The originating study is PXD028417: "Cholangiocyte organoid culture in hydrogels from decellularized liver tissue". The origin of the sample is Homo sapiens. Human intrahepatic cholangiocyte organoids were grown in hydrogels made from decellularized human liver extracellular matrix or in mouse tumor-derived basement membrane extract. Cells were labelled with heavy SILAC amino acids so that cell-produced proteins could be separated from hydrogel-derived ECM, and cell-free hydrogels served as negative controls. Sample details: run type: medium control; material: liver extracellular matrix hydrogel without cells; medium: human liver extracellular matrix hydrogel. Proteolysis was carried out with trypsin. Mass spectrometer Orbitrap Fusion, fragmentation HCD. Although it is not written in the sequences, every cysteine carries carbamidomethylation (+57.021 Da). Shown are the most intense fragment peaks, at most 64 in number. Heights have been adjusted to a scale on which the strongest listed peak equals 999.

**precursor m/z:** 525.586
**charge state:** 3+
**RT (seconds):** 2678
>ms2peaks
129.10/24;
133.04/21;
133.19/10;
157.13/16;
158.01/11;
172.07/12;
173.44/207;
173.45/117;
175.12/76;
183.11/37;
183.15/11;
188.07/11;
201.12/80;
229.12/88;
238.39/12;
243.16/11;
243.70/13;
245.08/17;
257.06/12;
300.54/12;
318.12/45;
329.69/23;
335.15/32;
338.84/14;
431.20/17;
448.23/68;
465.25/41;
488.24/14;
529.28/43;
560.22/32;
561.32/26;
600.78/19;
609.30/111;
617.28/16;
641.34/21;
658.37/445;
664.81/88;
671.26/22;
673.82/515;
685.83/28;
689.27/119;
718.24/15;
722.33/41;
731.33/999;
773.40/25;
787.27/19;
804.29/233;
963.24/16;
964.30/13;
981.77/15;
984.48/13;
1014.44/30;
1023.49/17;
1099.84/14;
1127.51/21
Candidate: IDECQRDPLLCR, very high, 99%
Modifications: only the fixed ones
Elemental formula: C63H107N21O22S2
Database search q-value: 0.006
Protein match: Fibrillin-1 (FBN1, P35555)
Location: 1114-1125
Termini: one end was not made by the enzyme
Fragment assignments: y1 (175.12); y2 (335.15); y3 (448.23); y4 (561.32); y5 (658.37); y5 2+ (329.69); y6 (773.40); y7 2+ (465.25); y8 2+ (529.28); y9 2+ (609.30); y10 2+ (673.82); y11 2+ (731.33); b2 (229.12); b8 (1014.44); b9 (1127.51); y2-NH3 (318.12); y3-NH3 (431.20); y5-NH3 (641.34); y9-NH3 2+ (600.78); y10-H2O 2+ (664.81); y11-H2O 2+ (722.33); a2 (201.12); int DE (245.08); int CQRD (560.22); immonium C(cam) (133.04)